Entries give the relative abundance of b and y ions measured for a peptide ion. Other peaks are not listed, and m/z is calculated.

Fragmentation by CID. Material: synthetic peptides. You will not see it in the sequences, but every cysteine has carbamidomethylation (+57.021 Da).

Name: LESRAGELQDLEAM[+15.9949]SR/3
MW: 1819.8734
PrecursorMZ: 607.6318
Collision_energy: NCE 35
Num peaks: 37
175.119 1 y1
243.134 16 b2
243.637 5 b4++
262.151 11 y2
305.137 2 y5++
330.166 2 b3
361.679 8 y6++
372.188 5 b7++
409.186 21 y3
419.192 9 y7++
428.730 14 b8++
480.223 91 y4
483.221 27 y8++
486.267 12 b4
492.759 62 b9++
539.763 14 y9++
550.273 100 b10++
557.304 6 b5
614.326 12 b6
632.796 4 y11++
668.314 4 y12++
671.336 48 b12++
706.854 19 b13++
722.350 38 y6
743.368 26 b7
746.365 4 y13++
780.372 27 b14++
789.881 55 y14++
823.888 7 b15++
837.377 75 y7
854.402 8 y15++
856.452 25 b8
965.436 8 y8
984.511 11 b9
1099.538 13 b10
1212.622 3 b11
1341.664 1 b12

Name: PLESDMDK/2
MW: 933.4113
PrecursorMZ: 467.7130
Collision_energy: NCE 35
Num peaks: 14
147.113 2 y1
211.144 22 b2
262.140 2 y2
340.187 9 b3
393.180 21 y3
419.187 1 y7++
427.219 1 b4
508.207 3 y4
542.246 18 b5
595.239 20 y5
673.286 2 b6
724.282 100 y6
788.313 10 b7
837.366 25 y7

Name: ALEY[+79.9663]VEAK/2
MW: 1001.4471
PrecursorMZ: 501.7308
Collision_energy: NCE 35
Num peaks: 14
147.113 1 y1
185.128 21 b2
218.150 5 y2
314.171 4 b3
347.193 2 y3
409.670 13 y6++
446.261 5 y4
466.212 13 y7++
557.201 4 b4
656.269 2 b5
689.291 23 y5
785.312 7 b6
818.333 100 y6
856.349 7 b7

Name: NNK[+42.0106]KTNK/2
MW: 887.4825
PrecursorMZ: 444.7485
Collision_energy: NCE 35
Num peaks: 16
147.113 26 y1
229.093 14 b2
245.653 8 y4++
261.156 23 y2
264.150 6 b4++
330.706 29 y5++
362.203 70 y3
371.696 16 b6++
387.727 100 y6++
399.199 71 b3
490.298 40 y4
527.294 25 b4
628.341 32 b5
660.404 41 y5
742.384 50 b6
774.447 12 y6

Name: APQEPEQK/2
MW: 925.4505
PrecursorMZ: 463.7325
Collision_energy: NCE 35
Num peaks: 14
147.113 2 y1
169.097 5 b2
251.137 6 y4++
275.171 8 y2
297.156 2 b3
379.688 9 y6++
404.214 1 y3
426.198 14 b4
428.214 100 y7++
501.267 27 y4
630.309 15 y5
652.294 12 b6
758.368 18 y6
780.352 4 b7

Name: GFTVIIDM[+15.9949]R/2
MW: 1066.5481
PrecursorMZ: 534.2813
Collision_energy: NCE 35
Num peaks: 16
175.119 5 y1
306.145 44 b3
322.154 23 y2
332.178 4 y5++
381.713 1 y6++
405.213 42 b4
432.236 3 y7++
437.181 31 y3
505.771 31 y8++
518.297 46 b5
550.265 71 y4
631.381 18 b6
663.349 100 y5
746.408 10 b7
762.418 44 y6
893.444 4 b8